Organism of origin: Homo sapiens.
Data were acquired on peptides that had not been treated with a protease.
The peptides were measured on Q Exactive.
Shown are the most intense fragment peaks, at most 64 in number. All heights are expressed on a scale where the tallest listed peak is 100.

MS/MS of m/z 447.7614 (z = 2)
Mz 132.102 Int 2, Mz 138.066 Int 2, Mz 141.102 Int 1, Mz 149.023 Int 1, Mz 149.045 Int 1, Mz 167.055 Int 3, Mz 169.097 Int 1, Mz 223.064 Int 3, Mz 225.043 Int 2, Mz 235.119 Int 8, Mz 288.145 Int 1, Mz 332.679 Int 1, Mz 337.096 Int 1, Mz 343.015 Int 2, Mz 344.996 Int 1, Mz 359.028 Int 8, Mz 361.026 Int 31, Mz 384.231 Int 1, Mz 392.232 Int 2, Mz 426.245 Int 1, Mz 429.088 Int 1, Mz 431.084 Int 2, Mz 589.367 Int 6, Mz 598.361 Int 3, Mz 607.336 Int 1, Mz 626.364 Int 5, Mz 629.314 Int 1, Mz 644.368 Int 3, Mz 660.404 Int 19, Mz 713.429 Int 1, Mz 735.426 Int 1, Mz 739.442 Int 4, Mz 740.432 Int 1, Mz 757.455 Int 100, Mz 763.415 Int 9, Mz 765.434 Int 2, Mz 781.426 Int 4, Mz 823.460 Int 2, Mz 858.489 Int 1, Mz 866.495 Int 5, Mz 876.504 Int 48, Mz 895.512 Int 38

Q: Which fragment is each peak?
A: y1 (132.102) | y5 (589.367) | y6 (660.404) | y7 (757.455) | b2 (235.119) | b6(2+) (332.679) | b7 (763.415) | y7-H2O (739.442) | y7-NH3 (740.432) | b3-H2O (288.145) | a7 (735.426) | internal-PA-CO (141.102) | internal-PA (169.097) | internal-PATR (426.245) | internal-PATRTV (626.364)

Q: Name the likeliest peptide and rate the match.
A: HPATRTVL
Match confidence: confident

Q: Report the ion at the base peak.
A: m/z 757.455 is y7: the last 7 residues (PATRTVL), charge 1+.

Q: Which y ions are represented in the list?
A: y1, y5, y6 and y7.